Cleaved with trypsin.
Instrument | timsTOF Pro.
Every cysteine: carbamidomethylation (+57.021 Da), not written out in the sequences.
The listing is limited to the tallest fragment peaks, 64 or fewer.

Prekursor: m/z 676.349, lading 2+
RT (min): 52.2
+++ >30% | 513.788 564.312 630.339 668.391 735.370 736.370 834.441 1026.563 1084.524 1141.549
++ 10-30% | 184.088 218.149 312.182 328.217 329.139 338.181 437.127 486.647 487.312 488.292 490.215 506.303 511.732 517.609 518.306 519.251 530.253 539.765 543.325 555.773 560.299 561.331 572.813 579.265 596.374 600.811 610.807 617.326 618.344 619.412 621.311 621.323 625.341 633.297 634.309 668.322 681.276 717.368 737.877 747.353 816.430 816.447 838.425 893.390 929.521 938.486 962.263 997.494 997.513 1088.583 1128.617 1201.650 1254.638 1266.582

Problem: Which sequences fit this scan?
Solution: PLGSYVNDFLAR [99%]

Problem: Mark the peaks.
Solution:
mz,ion
329.139,int(VND)
488.292,y_4-H2O
506.303,y_4
617.326,b_6
621.323,y_5
717.368,y_6-H2O
735.370,y_6
816.430,y_7-H2O
834.441,y_7
997.513,y_8
1084.524,y_9
1141.549,y_10
1254.638,y_11

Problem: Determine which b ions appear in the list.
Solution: b6.

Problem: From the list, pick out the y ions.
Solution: y4, y5, y6, y7, y8, y9, y10 and y11.